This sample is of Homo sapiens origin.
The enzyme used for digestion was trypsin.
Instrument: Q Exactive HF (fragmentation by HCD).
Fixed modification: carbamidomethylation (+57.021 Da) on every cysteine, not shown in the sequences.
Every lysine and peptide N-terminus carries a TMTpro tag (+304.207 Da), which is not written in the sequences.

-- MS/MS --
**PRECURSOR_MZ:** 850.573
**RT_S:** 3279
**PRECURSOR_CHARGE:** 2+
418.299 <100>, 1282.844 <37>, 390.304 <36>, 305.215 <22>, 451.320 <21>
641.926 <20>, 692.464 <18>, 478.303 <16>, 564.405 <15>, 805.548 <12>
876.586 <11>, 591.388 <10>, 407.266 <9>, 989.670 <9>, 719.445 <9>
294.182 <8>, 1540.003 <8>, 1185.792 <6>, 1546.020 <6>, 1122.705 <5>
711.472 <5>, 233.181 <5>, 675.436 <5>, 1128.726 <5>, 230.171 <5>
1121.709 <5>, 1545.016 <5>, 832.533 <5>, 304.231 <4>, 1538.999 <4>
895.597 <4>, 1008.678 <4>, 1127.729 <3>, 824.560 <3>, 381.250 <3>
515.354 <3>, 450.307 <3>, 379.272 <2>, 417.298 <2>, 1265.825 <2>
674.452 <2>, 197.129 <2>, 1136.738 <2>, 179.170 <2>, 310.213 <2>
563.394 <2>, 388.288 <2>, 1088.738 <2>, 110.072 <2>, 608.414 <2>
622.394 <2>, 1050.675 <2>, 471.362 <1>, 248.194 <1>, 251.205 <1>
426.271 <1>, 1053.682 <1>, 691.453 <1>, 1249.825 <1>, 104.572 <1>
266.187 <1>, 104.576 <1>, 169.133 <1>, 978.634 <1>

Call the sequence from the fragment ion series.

Precursor at m/z 850.573 and 2+, hence neutral mass 1699.131 Da.

y series, read from the C-terminus, starting from water plus a proton (19.018):
y1 451.320: +432.302 = K(+304.21)
y2 564.405: +113.085 = L/I
y3 692.464: +128.059 = Q
y4 805.548: +113.084 = L/I
y5 876.586: +71.038 = A
y6 989.670: +113.084 = L/I
y7 1088.738: +99.068 = V
y8 1185.792: +97.054 = P
y9 1282.844: +97.052 = P
The whole peptide (MH+) lies 417.29 above the last y ion, matching L/I with the terminal +304.21

b ions: N-terminus first, starting mass one proton (1.007):
b1 418.299: +417.292 = L/I with the terminal +304.21
b2 515.354: +97.055 = P
b4 711.472: +196.118 = perhaps P + V (order unknown)
b5 824.560: +113.088 = L/I
b6 895.597: +71.037 = A
b7 1008.678: +113.081 = L/I
b8 1136.738: +128.060 = Q
b9 1249.825: +113.087 = L/I
Going from the last b ion to the whole peptide (MH+ minus water): 432.30 = K(+304.21)

The match is LPPVLAIQLK (calculated mass 1699.126 Da). Caveat: nothing in these steps tells L from I.

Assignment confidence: 0.99
Fragment annotation: 451.320 y1; 564.405 y2; 692.464 y3; 805.548 y4; 876.586 y5; 989.670 y6; 1088.738 y7; 1185.792 y8; 1282.844 y9; 641.926 y9(2+); 418.299 b1; 515.354 b2; 711.472 b4; 824.560 b5; 895.597 b6; 1008.678 b7; 1136.738 b8; 1249.825 b9; 674.452 y3-H2O; 675.436 y3-NH3; 1265.825 y9-NH3; 390.304 a1; 169.133 PV-CO internal; 197.129 PV internal; 294.182 PPV internal; 310.213 PVL internal; 381.250 PVLA internal; 407.266 PPVL internal; 426.271 LAIQ internal; 478.303 PPVLA internal; 591.388 PPVLAI internal; 622.394 PVLAIQ internal; 305.215 intact tag